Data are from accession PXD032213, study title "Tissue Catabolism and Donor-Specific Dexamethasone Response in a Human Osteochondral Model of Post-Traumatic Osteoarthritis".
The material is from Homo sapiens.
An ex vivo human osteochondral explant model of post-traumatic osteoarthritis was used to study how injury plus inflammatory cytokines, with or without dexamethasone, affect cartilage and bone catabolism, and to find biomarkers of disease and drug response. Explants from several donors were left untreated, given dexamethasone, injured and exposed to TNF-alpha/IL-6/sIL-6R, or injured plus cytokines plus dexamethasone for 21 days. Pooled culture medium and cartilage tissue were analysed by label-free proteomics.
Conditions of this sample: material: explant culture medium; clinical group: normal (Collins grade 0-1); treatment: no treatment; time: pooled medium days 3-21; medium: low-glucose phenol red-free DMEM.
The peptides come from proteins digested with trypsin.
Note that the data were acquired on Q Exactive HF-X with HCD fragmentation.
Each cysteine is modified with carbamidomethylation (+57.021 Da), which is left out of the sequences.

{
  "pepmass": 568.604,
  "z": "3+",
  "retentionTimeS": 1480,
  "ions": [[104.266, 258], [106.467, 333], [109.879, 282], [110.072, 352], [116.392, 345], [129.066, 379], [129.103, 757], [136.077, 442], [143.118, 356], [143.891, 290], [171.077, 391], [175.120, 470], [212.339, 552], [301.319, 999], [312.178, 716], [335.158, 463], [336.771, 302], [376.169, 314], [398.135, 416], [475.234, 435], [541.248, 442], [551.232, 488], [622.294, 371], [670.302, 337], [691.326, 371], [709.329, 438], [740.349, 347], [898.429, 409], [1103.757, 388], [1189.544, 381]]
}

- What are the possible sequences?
    HQQVESPTGAGAGGDHR (confidence 99%)

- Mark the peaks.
  Imm-H 110.072
y(1) 175.120
y(2) 312.178
y(7)²⁺ 335.158
b(3)-H2O 376.169
b(4)-H2O 475.234
y(5) 541.248
b(5) 622.294
b(6)-H2O 691.326
b(6) 709.329
y(8) 740.349
y(10) 898.429

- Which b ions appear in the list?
  b5 and b6.

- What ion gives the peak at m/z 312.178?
  The peak at m/z 312.178 is y(2): the last 2 residues (HR), charge 1+.

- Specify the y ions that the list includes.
  y1, y2, y5, y7, y8 and y10.